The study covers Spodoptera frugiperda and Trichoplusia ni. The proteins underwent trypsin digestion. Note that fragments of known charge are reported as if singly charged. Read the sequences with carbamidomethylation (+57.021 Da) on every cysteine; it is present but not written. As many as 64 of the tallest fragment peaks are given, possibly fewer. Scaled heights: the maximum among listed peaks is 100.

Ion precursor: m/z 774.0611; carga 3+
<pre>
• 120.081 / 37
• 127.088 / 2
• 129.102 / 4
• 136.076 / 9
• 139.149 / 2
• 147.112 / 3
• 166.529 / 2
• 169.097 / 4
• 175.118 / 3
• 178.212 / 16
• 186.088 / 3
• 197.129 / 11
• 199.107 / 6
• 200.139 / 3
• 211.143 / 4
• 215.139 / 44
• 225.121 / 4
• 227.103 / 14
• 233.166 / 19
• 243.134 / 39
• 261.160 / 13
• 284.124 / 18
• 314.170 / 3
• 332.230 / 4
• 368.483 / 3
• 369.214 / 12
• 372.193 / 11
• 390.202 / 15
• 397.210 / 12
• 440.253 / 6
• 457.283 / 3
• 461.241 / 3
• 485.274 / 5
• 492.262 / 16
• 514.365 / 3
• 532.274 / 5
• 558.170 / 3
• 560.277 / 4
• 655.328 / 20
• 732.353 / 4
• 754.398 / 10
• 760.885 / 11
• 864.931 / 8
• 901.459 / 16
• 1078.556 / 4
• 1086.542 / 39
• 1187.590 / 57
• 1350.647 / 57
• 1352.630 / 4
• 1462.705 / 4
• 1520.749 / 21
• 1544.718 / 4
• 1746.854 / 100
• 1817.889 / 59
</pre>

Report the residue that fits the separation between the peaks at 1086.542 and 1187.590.
A gap of 101.048 fits threonine (T), residue mass 101.048.

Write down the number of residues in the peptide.
Residues: 20.

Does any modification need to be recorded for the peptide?
No, none.

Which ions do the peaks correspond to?
y1 at 147.11, y3 at 332.23, y4 at 492.26, y5 at 655.33, y6 at 754.40, y7 at 901.46, y9 at 1086.54, y10 at 1187.59, y11 at 1350.65, y13 at 1520.75, y13²⁺ at 760.89, y15 at 1746.85, y16 at 1817.89, b2 at 243.13, b3 at 390.20, y1-H2O at 129.10, y15-H2O²⁺ at 864.93, b2-H2O at 225.12, b3-H2O at 372.19, b4-H2O at 485.27, a2 at 215.14, int. AP at 169.10, int. GQ at 186.09, int. PE-CO at 199.11, int. PE at 227.10, int. LF-CO at 233.17, int. LF at 261.16, int. PEG at 284.12, int. PEGL at 397.21, imm. F at 120.08, imm. Y at 136.08

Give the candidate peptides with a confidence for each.
1. ELFIAPEGLYTGQFVYCGKK (confidence 99%)

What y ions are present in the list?
y1, y3, y4, y5, y6, y7, y9, y10, y11, y13, y15 and y16.

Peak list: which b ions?
b2 and b3.

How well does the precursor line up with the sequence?
Compared with the calculated m/z (774.0609), the error amounts to +0.2 ppm.